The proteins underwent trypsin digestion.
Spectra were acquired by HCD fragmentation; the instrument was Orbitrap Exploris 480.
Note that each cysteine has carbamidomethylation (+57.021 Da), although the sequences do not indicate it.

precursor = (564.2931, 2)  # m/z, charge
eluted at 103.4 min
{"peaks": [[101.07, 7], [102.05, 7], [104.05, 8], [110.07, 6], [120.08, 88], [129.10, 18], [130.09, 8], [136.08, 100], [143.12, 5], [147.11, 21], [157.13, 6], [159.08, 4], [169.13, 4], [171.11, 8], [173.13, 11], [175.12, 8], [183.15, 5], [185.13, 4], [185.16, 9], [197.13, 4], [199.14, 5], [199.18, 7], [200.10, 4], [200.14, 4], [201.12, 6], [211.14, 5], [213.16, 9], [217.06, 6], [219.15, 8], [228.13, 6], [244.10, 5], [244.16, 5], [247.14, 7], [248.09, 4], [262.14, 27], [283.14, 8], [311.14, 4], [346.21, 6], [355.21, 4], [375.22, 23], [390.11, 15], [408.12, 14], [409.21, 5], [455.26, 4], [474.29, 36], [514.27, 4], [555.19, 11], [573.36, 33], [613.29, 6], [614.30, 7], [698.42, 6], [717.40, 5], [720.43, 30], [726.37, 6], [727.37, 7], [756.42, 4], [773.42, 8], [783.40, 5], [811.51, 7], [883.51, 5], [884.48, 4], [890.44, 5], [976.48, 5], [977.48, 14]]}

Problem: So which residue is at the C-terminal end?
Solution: K, lysine.

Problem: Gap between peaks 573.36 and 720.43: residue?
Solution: The separation is 147.07, consistent with phenylalanine (F) at residue mass 147.07.

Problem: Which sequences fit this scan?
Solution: M[Oxidation]PYFVVIDK
Chance of being right: 0.99
Competing matches: none in contention

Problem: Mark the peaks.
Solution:
imm. M 104.05
imm. F 120.08
y1-H2O 129.10
y1-NH3 130.09
imm. Y 136.08
y1 147.11
internal-VI-CO 185.16
internal-VV 199.14
internal-VI 213.16
internal-FV-CO 219.15
internal-FV 247.14
y2 262.14
internal-FVV 346.21
y3 375.22
y4 474.29
y5 573.36
y6 720.43

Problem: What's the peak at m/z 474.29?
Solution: For m/z 474.29, the assignment is y4: the last 4 residues (VIDK), charge 1+.

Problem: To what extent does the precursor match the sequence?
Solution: The theoretical value, m/z 564.2939, yields a relative error of -1.4 ppm.